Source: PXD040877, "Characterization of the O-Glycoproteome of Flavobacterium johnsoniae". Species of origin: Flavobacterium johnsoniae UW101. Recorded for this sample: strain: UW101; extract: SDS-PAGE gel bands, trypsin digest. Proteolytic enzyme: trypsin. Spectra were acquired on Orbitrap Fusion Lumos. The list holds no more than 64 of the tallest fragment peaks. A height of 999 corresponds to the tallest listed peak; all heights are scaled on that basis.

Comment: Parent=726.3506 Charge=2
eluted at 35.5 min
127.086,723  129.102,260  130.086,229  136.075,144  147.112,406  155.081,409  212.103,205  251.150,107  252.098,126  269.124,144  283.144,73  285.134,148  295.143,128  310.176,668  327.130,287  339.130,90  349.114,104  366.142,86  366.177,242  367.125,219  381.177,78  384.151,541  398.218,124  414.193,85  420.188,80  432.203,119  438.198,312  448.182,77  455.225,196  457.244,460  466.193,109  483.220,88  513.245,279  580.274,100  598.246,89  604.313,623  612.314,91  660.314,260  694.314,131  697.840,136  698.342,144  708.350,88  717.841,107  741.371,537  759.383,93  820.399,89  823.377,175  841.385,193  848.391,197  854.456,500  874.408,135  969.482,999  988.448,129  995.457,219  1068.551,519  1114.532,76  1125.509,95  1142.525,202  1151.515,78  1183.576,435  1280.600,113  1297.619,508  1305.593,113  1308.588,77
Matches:
1. GPNDVDLHFFYK (almost certain)
Formula: C69H94N16O19; Theoretical neutral mass: 1450.6881 Da; Error: -1.0 ppm; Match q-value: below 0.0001; Protein match: Peptidase family M1, membrane alanine aminopeptidase (Fjoh_1191, A5FKP8); Species: Flavobacterium johnsoniae
Peak assignments: 969.482: y7, 127.086: a2, 310.176: y2, 604.313: y4, 384.151: b4, 741.371: y5, 1068.551: y8, 1297.619: y10, 854.456: y6, 457.244: y3, 1183.576: y9, 155.081: b2, 147.112: y1, 327.130: int. PND, 513.245: int. DLHF, 129.102: y1-H2O, 366.177: int. DLH, 130.086: y1-NH3, 367.125: b4-NH3, 995.457: b9, 212.103: int. PN, 1142.525: b10, 848.391: b8, 455.225: a5, 285.134: int. HF, 269.124: b3, 136.075: imm. Y, 698.342: y11++ M+1, 697.840: y11++, 295.143: int. FF, 252.098: b3-NH3, 398.218: int. LHF, 432.203: int. HFF, 1280.600: y10-NH3, 1305.593: b11, 466.193: b5-NH3, 717.841: precursor-NH3++, 251.150: int. LH, 1125.509: b10-NH3, 598.246: b6, 820.399: a8, 483.220: b5, 366.142: b4-H2O, 1114.532: a10